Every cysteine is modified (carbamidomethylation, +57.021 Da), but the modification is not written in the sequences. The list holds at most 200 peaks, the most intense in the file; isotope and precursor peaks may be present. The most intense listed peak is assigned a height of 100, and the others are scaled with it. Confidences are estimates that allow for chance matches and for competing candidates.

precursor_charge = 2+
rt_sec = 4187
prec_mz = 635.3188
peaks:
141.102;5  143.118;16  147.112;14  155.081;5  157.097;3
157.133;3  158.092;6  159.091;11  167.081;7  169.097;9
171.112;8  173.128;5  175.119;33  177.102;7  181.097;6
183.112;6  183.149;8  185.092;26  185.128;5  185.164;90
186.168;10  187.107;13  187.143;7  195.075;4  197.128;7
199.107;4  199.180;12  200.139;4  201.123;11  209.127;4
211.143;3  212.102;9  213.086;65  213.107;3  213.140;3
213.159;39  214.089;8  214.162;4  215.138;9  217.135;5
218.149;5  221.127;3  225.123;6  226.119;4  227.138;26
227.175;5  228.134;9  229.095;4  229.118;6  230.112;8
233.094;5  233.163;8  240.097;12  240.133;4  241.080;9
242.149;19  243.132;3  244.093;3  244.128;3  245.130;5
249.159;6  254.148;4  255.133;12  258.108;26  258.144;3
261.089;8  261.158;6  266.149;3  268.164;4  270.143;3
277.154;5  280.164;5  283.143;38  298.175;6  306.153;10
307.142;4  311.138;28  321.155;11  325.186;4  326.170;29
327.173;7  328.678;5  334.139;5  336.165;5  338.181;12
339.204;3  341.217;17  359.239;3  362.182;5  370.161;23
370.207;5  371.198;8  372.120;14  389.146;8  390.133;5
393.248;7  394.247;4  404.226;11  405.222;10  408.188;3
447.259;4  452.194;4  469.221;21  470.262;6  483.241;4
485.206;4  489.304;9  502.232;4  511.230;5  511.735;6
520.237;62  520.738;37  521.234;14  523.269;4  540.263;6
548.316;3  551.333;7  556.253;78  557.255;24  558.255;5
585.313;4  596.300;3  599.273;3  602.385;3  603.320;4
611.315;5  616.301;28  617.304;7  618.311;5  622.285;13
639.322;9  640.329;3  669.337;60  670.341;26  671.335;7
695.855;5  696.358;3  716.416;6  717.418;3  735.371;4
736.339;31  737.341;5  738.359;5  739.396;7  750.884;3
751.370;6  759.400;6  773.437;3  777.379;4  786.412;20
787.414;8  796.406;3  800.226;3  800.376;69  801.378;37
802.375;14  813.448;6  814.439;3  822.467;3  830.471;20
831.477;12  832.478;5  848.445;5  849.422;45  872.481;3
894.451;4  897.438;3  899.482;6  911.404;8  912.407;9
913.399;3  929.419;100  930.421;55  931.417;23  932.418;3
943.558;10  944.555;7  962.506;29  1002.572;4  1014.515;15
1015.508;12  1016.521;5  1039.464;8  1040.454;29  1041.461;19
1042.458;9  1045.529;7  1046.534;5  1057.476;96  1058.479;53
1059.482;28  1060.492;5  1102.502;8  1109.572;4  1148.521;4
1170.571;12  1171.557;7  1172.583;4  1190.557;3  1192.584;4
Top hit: VLQEMLSMYR
Match confidence: 0.99
Modified residues: none
Elemental formula: C55H92N14O16S2
Calculated monoisotopic mass: 1268.6257 Da
Share of listed intensity explained: 52%
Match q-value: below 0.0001
Taxon: Homo sapiens
Measured neutral mass: 1268.623 Da
Matched peaks:
m/z 158.092: y1-NH3
m/z 173.128: LS-CO internal
m/z 175.119: y1
m/z 183.112: LS-H2O internal
m/z 185.164: a2
m/z 186.168: a2 13C
m/z 201.123: LS internal
m/z 213.159: b2
m/z 214.162: b2 13C
m/z 217.135: ML-CO internal
m/z 230.112: QE-CO internal
m/z 233.094: EM-CO internal
m/z 240.097: QE-H2O internal
m/z 242.149: LQ internal
m/z 245.130: ML internal
m/z 258.108: QE internal
m/z 261.089: EM internal
m/z 321.155: y2-NH3
m/z 326.170: y5-H2O^2
m/z 338.181: y2
m/z 341.217: b3
m/z 389.146: QEM internal
m/z 452.194: y3-NH3
m/z 469.221: y3
m/z 470.262: b4
m/z 502.232: LQEM internal
m/z 520.237: y8-H2O^2
m/z 520.738: y8-H2O^2 13C
m/z 556.253: y4
m/z 557.255: y4 13C
m/z 558.255: y4 13C2
m/z 669.337: y5
m/z 670.341: y5 13C
m/z 800.376: y6
m/z 801.378: y6 13C
m/z 802.375: y6 13C2
m/z 911.404: y7-H2O
m/z 912.407: y7-H2O 13C
m/z 929.419: y7
m/z 930.421: y7 13C
m/z 931.417: y7 13C2
m/z 932.418: y7 13C3
m/z 1039.464: y8-H2O
m/z 1040.454: y8-NH3
m/z 1041.461: y8-NH3 13C
m/z 1042.458: y8-NH3 13C2
m/z 1057.476: y8
m/z 1058.479: y8 13C
m/z 1059.482: y8 13C2
m/z 1060.492: y8 13C3
m/z 1170.571: y9

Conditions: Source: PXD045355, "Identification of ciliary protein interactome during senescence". The specimen is from Homo sapiens. Proximity biotinylation (FBF1-BirA or CENEXIN1-APEX2), streptavidin pull-down; BirA samples by SDS-PAGE whole-lane in-gel trypsin digestion, APEX2 samples by on-bead digestion; label-free LC-MS/MS on Q Exactive. Experimental condition: strain: RPTEC/TERT1; material: renal proximal tubular epithelial cells; genotype: APEX2 only; extract: streptavidin enrichment of biotinylated proteins. The sample was digested using trypsin. These spectra were measured on Q Exactive.